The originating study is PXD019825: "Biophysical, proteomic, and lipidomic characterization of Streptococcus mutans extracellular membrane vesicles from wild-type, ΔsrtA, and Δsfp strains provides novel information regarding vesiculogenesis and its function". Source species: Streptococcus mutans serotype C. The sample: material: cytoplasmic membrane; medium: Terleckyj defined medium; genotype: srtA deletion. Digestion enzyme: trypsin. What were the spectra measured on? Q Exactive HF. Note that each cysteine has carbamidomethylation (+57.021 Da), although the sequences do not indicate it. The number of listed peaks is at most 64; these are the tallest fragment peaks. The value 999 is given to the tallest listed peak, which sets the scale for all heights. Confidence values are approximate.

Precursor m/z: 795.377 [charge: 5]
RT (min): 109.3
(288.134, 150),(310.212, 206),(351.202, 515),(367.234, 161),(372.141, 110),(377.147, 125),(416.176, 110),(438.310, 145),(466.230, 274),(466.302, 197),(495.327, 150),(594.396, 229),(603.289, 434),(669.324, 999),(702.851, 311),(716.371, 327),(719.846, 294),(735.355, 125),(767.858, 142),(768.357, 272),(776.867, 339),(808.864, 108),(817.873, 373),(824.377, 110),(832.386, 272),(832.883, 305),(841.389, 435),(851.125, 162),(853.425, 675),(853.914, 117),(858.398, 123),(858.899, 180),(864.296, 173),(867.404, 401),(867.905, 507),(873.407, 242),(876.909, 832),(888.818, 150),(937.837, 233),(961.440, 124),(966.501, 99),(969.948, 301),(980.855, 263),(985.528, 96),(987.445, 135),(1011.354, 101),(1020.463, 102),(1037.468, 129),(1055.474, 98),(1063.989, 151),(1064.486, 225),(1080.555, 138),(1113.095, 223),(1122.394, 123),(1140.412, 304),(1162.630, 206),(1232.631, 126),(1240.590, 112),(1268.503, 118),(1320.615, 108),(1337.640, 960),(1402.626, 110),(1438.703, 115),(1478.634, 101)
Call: ATGM(ox)QDEDFEKPIVGVISTWAENTPCNIHLHDFGK
P(correct): 99%
Could also be: none
PTMs: oxidation on M4 | Formula: C174H262N46O57S2 | Bond coverage: 23 of 34 | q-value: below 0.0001 | Precursor neutral mass: 3971.849 Da | Order not fixed by the main ion series: A1-M4, Q5-D8, F9-E10, P12-I13, V14-G15, F33-K35
Fragment annotation:
(288.134, 150) "int TW",(310.212, 206) "int PIV",(351.202, 515) "y3",(367.234, 161) "int PIVG",(372.141, 110) "n/a",(377.147, 125) "b4",(416.176, 110) "int AENT",(438.310, 145) "int KPIV",(466.230, 274) "y4",(466.302, 197) "int PIVGV",(495.327, 150) "n/a",(594.396, 229) "n/a",(603.289, 434) "y5",(669.324, 999) "y11(2+)",(702.851, 311) "n/a",(716.371, 327) "y6",(719.846, 294) "y12(2+)",(735.355, 125) "int PCNIHL",(767.858, 142) "y13-18(2+)",(768.357, 272) "y13-17(2+)",(776.867, 339) "y13(2+)",(808.864, 108) "b15-18(2+)",(817.873, 373) "b15(2+)",(824.377, 110) "n/a",(832.386, 272) "y14-18(2+)",(832.883, 305) "y14-17(2+)",(841.389, 435) "y14(2+)",(851.125, 162) "n/a",(853.425, 675) "y7",(853.914, 117) "n/a",(858.398, 123) "b16-18(2+)",(858.899, 180) "b16-17(2+)",(864.296, 173) "b8",(867.404, 401) "b16(2+)",(867.905, 507) "y15-18(2+)",(873.407, 242) "n/a",(876.909, 832) "y15(2+)",(888.818, 150) "n/a",(937.837, 233) "n/a",(961.440, 124) "y16-17(2+)",(966.501, 99) "y8",(969.948, 301) "y16(2+)",(980.855, 263) "n/a",(985.528, 96) "n/a",(987.445, 135) "n/a",(1011.354, 101) "n/a",(1020.463, 102) "y17(2+)",(1037.468, 129) "n/a",(1055.474, 98) "y18-17(2+)",(1063.989, 151) "y18(2+)",(1064.486, 225) "y18(2+) iso1",(1080.555, 138) "y9",(1113.095, 223) "n/a",(1122.394, 123) "b10-18",(1140.412, 304) "b10",(1162.630, 206) "n/a",(1232.631, 126) "n/a",(1240.590, 112) "y10",(1268.503, 118) "b11",(1320.615, 108) "y11-17",(1337.640, 960) "y11",(1402.626, 110) "n/a",(1438.703, 115) "y12",(1478.634, 101) "b13"